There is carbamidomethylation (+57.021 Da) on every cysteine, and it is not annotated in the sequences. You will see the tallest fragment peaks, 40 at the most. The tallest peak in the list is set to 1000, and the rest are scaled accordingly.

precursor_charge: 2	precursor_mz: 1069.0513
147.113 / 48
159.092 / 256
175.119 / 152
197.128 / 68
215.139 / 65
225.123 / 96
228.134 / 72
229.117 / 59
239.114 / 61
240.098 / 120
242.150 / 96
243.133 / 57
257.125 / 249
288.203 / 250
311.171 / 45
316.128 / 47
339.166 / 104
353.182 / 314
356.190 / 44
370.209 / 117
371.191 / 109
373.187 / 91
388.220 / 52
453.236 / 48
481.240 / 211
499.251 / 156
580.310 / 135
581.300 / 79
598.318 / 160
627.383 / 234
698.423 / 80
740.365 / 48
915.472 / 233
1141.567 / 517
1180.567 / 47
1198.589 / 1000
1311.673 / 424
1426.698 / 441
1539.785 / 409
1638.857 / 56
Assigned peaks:
| m/z | ion |
|---|---|
| 175.119 | y1 |
| 288.203 | y2 |
| 627.383 | y5 |
| 698.423 | y6 |
| 915.472 | y8 |
| 1141.567 | y10 |
| 1198.589 | y11 |
| 1311.673 | y12 |
| 1426.698 | y13 |
| 1539.785 | y14 |
| 1638.857 | y15 |
| 243.133 | b2 |
| 371.191 | b3 |
| 499.251 | b4 |
| 598.318 | b5 |
| 225.123 | b2-H2O |
| 353.182 | b3-H2O |
| 481.240 | b4-H2O |
| 580.310 | b5-H2O |
| 215.139 | a2 |
| 228.134 | internal QV |
| 229.117 | internal ID |
| 242.150 | internal LQ |
| 257.125 | internal QQ |
| 356.190 | internal QQV |
| 370.209 | internal LQQ |
Best hit: ELQQVIDLGPEGCAPLEIR [firm, 99%]
Modified residues: only the fixed ones
Formula: C92H153N25O31S
Theoretical neutral mass: 2136.0885 Da
Bond coverage: 13 of 18
Order taken from the database: E1-L2, P10-E11, G12-C13, P15-E17

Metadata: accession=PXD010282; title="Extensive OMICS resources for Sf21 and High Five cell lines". The study's record names Spodoptera frugiperda and Trichoplusia ni. Experimental condition: strain: Sf21; material: cells; extract: tryptic peptides, high pH reversed-phase prefractionated; method: MaxQuant Andromeda peak list, HCD FTMS. Peptides were generated by digestion with trypsin. Fragment m/z values are singly charged equivalents where a charge could be assigned, and as recorded otherwise.